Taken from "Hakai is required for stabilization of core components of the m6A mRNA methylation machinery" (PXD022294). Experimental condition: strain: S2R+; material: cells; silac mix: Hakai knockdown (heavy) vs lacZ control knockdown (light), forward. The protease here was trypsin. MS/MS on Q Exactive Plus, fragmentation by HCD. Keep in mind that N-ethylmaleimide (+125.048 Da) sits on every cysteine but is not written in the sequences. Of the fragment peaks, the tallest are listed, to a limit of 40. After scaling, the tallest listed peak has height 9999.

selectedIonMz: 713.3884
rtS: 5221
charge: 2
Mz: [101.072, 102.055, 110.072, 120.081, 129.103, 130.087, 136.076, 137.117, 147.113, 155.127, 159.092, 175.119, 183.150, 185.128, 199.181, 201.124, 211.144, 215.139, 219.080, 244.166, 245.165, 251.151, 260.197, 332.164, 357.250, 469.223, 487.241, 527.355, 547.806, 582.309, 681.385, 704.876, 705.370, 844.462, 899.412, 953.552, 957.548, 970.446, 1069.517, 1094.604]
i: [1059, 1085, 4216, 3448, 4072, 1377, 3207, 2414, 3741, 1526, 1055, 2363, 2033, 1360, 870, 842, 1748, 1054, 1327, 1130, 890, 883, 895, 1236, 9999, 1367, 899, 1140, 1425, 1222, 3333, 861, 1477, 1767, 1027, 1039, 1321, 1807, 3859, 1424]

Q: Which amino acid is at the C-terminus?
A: It is lysine (K).

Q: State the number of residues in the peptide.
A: The peptide has 13 residues.

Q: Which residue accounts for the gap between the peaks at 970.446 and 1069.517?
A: Observed 99.071, residue mass 99.068, matched to valine (V).

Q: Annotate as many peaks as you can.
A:
y_1	147.113
y_2	260.197
y_3	357.250
y_5	527.355
y_8	844.462
y_9	957.548
y_10	1094.604
y_10^2	547.806
b_2	219.080
b_3	332.164
b_4	469.223
b_5	582.309
b_8	899.412
b_9	970.446
b_10	1069.517
y_1-18	129.103
y_1-17	130.087
precursor-64^2	681.385
precursor-17^2	704.876
internal-PL-28	183.150
internal-AL	185.128
internal-PL	211.144
internal-LH	251.151
imm(H)	110.072

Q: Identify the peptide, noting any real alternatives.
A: M(+15.99)ALHIMADAVPLK (99%)

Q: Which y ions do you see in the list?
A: y1, y2, y3, y5, y8, y9 and y10.

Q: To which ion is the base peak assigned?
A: m/z: 357.250 | Ion: y_3 | Description: the last 3 residues (PLK), charge 1+

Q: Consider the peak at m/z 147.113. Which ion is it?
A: m/z: 147.113 | Ion: y_1 | Description: the last residue (K), charge 1+